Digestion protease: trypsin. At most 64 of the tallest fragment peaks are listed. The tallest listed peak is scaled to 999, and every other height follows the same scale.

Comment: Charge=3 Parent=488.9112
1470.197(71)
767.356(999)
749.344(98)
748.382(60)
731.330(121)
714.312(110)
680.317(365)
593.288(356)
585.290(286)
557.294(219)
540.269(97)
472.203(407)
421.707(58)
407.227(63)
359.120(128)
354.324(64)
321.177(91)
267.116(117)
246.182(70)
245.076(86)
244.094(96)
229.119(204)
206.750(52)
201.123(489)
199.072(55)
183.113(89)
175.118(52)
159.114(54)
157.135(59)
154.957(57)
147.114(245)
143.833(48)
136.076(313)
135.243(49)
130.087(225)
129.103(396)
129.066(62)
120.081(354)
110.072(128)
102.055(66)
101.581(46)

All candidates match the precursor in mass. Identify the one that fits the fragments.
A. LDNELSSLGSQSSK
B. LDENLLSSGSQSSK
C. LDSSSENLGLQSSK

Option B. Matched b and y ions by option: 6 for A, 8 for B and 3 for C.

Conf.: almost certain, 99%
Peak identities: y1 (147.114), y3 (321.177), y6 (593.288), y7 (680.317), y8 (767.356), b2 (229.119), b4 (472.203), b5 (585.290), y1-H2O (129.103), y1-NH3 (130.087), y8-H2O (749.344), a2 (201.123), a5 (557.294), internal-EN (244.094), internal-DE (245.076), internal-DEN (359.120), imm E (102.055)